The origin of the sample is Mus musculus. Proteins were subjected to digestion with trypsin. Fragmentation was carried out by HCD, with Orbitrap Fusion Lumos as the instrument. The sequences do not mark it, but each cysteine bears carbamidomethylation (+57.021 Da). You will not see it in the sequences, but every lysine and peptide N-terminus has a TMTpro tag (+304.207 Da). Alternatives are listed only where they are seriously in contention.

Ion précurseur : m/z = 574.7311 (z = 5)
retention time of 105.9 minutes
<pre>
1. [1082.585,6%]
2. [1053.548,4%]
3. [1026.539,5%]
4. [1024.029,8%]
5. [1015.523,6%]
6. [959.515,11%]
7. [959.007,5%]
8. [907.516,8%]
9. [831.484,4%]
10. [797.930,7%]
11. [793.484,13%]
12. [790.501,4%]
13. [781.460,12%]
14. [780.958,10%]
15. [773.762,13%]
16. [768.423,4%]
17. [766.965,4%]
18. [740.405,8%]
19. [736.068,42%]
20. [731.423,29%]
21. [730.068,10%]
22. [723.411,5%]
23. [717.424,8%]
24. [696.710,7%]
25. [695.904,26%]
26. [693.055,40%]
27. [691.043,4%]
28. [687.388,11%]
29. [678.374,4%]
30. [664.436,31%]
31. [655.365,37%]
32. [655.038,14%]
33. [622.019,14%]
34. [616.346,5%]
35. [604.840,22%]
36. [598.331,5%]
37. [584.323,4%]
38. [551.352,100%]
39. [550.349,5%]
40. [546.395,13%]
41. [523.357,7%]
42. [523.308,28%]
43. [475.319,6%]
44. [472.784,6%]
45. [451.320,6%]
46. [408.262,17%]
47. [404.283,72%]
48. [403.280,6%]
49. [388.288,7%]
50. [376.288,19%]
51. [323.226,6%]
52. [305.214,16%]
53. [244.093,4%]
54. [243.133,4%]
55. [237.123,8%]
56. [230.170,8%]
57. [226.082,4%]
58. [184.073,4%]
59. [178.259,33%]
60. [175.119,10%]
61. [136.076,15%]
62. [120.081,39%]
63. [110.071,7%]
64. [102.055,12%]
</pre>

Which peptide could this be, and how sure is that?
VFLENVIRDAVTYTEHAKR
P(correct): 0.99

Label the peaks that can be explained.
102.055 [imm E]; 110.071 [imm H]; 120.081 [imm F]; 136.076 [imm Y]; 175.119 [y1]; 226.082 [int. EN-H2O]; 243.133 [int. LE]; 244.093 [int. EN]; 305.214 [intact tag]; 376.288 [a1]; 404.283 [b1]; 408.262 [y4++]; 472.784 [y5++]; 523.308 [y6++]; 523.357 [a2]; 551.352 [b2]; 584.323 [y12+++]; 604.840 [y7++]; 622.019 [y13+++]; 655.038 [y14+++]; 655.365 [y8++]; 664.436 [b3]; 687.388 [b9-NH3++]; 693.055 [y15+++]; 695.904 [b9++]; 731.423 [b10++]; 736.068 [y16+++]; 773.762 [y17+++]; 780.958 [b11++]; 781.460 [b11++ isotope]; 793.484 [b4]; 797.930 [y11++]; 831.484 [b12++]; 907.516 [b5]

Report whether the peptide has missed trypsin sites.
The count is 2, after R8 and K18.

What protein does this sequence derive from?
Histone H4 (H4c1, P62806), residues 61 to 79; number of other genes with the same peptide: 1.